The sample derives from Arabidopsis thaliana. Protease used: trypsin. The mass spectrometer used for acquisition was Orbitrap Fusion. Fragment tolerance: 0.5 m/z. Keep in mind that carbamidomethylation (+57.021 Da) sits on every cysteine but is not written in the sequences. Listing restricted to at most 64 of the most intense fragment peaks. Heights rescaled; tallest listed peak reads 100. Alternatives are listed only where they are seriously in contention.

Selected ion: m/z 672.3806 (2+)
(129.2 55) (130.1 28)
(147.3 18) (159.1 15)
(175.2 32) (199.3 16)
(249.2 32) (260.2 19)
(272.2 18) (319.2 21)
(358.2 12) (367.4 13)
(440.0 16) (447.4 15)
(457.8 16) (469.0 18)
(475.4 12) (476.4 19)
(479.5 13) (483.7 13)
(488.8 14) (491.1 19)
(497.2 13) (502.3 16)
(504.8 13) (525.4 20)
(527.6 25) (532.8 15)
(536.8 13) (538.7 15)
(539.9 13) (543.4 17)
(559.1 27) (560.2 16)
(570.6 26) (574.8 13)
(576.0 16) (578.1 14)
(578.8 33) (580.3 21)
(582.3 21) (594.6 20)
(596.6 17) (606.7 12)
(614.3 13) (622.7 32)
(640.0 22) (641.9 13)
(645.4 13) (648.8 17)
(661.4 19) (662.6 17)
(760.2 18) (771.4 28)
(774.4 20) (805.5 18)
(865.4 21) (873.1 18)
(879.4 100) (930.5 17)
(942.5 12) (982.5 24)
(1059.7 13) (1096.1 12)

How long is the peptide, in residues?
The peptide has 13 residues.

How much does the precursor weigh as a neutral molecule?
(m/z − 1.00728) × 2 = 1342.747 Da.

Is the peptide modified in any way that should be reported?
No, none to report.

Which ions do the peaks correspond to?
147.3 y1, 319.2 y3, 447.4 y4, 661.4 y6, 774.4 y7, 930.5 y9, 1059.7 y10, 594.6 y11^2+, 622.7 y12^2+, 543.4 y5-NH3, 129.2 a2

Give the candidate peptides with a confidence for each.
VGKEGVITIQDGK
Estimated confidence: near certain

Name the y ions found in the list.
y1, y3, y4, y6, y7, y9, y10, y11 and y12.

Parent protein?
Chaperonin CPN60, mitochondrial (CPN60, P29197), residues 199 to 211 (not unique: other genes encoding it, 5).

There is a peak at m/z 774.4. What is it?
The peak at m/z 774.4 is assigned to y7, which represents the last 7 residues (ITIQDGK), charge 1+.

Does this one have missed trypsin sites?
Cleavage did not occur after K3; the total is 1.